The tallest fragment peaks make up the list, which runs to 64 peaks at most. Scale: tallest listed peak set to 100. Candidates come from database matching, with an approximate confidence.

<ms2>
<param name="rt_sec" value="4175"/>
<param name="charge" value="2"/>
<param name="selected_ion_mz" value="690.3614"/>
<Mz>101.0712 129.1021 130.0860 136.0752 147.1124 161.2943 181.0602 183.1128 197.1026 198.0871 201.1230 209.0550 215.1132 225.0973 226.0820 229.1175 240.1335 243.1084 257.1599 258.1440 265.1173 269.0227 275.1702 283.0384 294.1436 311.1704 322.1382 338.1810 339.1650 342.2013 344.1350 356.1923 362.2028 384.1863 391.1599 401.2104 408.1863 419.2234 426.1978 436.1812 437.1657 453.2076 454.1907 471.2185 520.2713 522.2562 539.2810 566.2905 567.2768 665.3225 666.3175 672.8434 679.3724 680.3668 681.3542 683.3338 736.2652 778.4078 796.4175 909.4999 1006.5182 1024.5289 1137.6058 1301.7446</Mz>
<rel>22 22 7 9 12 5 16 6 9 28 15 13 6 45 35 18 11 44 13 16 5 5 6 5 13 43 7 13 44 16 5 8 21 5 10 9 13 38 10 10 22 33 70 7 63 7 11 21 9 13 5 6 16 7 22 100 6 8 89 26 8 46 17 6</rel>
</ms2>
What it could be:
1. QNIDILYTGSQK 99%
PTMs: none
Molecular formula: C60H98N16O21
Monoisotopic mass: 1378.7092 Da
Mass error: -0.7 ppm
Explained intensity: 78%
Backbone bonds with an ion: 10 of 11
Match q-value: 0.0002
Protein match: Alanine--glyoxylate aminotransferase (AGXT, A0A671UVS9)
Taxon: Sparus aurata
Residues whose order the peaks leave open: Q1-N2
Annotated peaks: 101.0712: a(1); 129.1021: y(1)-H2O; 130.0860: y(1)-NH3; 136.0752: imm Y; 147.1124: y(1); 201.1230: internal ID-CO; 215.1132: a(2); 225.0973: b(2)-H2O; 226.0820: b(2)-NH3; 229.1175: internal ID; 243.1084: b(2); 257.1599: y(2)-H2O; 258.1440: y(2)-NH3; 265.1173: internal YT; 275.1702: y(2); 322.1382: internal YTG; 338.1810: b(3)-H2O; 339.1650: b(3)-NH3; 342.2013: internal IDI; 356.1923: b(3); 362.2028: y(3); 401.2104: y(4)-H2O; 419.2234: y(4); 453.2076: b(4)-H2O; 454.1907: b(4)-NH3; 471.2185: b(4); 520.2713: y(5); 566.2905: b(5)-H2O; 567.2768: b(5)-NH3; 665.3225: y(6)-H2O; 679.3724: b(6)-H2O; 681.3542: parent-H2O^2+; 683.3338: y(6); 778.4078: y(7)-H2O; 796.4175: y(7); 909.4999: y(8); 1006.5182: y(9)-H2O; 1024.5289: y(9); 1137.6058: y(10)

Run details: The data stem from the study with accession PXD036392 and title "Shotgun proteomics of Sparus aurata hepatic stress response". Taxon: Sparus aurata. The sample: material: liver; trial: hypoxia; time: 48 h. Protein cleavage by trypsin. MS/MS acquired on Q Exactive.